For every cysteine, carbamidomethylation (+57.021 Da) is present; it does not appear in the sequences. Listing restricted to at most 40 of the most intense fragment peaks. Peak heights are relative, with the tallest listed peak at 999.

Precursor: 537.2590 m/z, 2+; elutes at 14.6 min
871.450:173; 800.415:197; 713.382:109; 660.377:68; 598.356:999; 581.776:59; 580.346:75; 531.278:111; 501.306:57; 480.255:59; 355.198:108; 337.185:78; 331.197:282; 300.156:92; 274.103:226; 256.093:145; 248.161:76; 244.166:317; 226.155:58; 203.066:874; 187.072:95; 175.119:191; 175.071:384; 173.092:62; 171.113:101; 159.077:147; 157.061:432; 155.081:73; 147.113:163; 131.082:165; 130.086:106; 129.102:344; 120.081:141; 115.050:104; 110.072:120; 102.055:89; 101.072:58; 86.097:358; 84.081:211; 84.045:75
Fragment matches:
147.113  y1 +K
244.166  y2 +P
331.197  y3 +S
501.306  y5 +GL
598.356  y6 +P
713.382  y7 +D
800.415  y8 +S
871.450  y9 +A
203.066  b2 +SD
274.103  b3 +A
129.102  y1-H2O
130.086  y1-NH3
226.155  y2-H2O
580.346  y6-H2O
256.093  b3-H2O
175.071  a2
131.082  int(AS-CO)
155.081  int(PG)
159.077  int(AS)
171.113  int(GL)
187.072  int(DA)
355.198  int(PGLS)
84.081  immonium K-NH3
86.097  immonium L/I
Candidate peptides:
  SDASDPGLSPK - near certain, 99%
Theoretical neutral mass: 1072.5037 Da | Error: -0.2 ppm | Matched intensity: 76% | Bonds covered: 8 of 10 | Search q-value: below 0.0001 | From protein: Phosphoribosylformylglycinamidine synthase (purL, Q1D9V4) | Residues: 1014-1024 | Organism: Myxococcus xanthus | Neutral mass: 1072.503 Da | Order taken from the database: S1-D2, G7-L8

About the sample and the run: The sample was obtained from Myxococcus xanthus DK 1622. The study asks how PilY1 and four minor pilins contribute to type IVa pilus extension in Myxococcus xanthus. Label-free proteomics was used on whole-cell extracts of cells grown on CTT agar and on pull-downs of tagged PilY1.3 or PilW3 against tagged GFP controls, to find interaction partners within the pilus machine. Sample details: strain: DK1622 derivative. Proteins were cut into peptides with trypsin. The data come from Q Exactive.